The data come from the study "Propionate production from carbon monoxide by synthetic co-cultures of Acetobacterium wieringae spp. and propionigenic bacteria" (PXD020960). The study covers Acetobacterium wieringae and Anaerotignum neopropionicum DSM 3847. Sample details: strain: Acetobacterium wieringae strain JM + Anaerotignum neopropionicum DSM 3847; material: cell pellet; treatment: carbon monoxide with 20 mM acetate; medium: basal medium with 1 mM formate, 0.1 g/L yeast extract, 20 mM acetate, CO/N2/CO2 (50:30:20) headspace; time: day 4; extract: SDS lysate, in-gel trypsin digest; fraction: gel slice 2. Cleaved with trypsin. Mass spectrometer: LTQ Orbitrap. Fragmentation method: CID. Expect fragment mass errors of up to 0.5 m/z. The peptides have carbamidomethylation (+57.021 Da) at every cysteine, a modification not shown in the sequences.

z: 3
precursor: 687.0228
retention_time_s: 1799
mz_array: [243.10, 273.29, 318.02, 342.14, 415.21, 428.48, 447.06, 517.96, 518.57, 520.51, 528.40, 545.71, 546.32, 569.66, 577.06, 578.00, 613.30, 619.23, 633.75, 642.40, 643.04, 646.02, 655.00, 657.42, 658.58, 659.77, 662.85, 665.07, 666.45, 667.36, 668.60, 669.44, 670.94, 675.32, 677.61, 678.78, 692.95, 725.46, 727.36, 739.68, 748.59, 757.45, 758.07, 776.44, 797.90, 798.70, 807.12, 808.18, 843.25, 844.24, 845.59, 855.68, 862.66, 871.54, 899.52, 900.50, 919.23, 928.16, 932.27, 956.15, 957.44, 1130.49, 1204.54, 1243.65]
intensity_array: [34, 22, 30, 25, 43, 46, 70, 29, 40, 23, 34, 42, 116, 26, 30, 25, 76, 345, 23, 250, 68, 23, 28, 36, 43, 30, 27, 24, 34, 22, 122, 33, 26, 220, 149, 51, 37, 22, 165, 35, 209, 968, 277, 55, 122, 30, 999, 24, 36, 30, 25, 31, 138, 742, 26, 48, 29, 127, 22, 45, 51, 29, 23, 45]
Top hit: GFLEVETPM[Oxidation]LAKPTPEGAR
Chance of being right: 99%
Theoretical neutral mass: 2058.0456 Da | Backbone bonds with an ion: 9 of 18 | Protein's organism: Acetobacterium wieringae | Precursor neutral mass: 2058.047 Da | Order not fixed by the main ion series: G1-F2, P8-M9, L10-A11, P13-R19
Ions assigned: 415.21 -> y4-NH3+, 520.51 -> y10++, 546.32 -> b5+, 619.23 -> y17+++, 642.40 -> y12++, 675.32 -> b6+, 692.95 -> y13++, 727.36 -> y7+, 748.59 -> y14-H2O++, 757.45 -> y14++, 776.44 -> b7+, 797.90 -> y15-H2O++, 807.12 -> y15++, 862.66 -> y16-H2O++, 871.54 -> y16++, 928.16 -> y17++, 1204.54 -> b11+